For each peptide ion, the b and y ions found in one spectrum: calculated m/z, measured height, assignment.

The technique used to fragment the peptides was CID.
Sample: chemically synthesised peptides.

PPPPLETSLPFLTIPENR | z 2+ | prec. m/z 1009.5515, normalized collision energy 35
(515.26 90) = y4+,
(628.34 20) = y5+,
(631.34 10) = b6+,
(729.39 30) = y6+,
(842.47 20) = y7+,
(912.50 1000) = y16++,
(932.51 40) = b9+,
(961.03 380) = y17++,
(1086.59 230) = y9+,
(1199.68 30) = y10+,
(1286.71 30) = y11+,
(1387.76 60) = y12+,
(1390.76 10) = b13+,
(1503.85 20) = b14+,
(1516.80 20) = y13+,
(1629.88 10) = y14+,
(1726.94 30) = y15+,
(1729.94 10) = b16+,
(1823.99 70) = y16+

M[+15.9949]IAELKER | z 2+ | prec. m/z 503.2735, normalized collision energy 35
(175.12 86) = y1+,
(261.13 200) = b2+,
(304.16 114) = y2+,
(332.16 143) = b3+,
(373.21 171) = y6++,
(429.76 29) = y7++,
(432.26 171) = y3+,
(461.21 114) = b4+,
(545.34 286) = y4+,
(574.29 57) = b5+,
(674.38 371) = y5+,
(745.42 1000) = y6+,
(831.43 114) = b7+,
(858.50 29) = y7+

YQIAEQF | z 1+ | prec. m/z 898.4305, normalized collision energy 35
(292.13 130) = b2+,
(294.14 40) = y2+,
(405.21 160) = b3+,
(423.19 50) = y3+,
(476.25 170) = b4+,
(494.22 130) = y4+,
(605.29 560) = b5+,
(607.31 350) = y5+,
(733.35 1000) = b6+,
(735.37 20) = y6+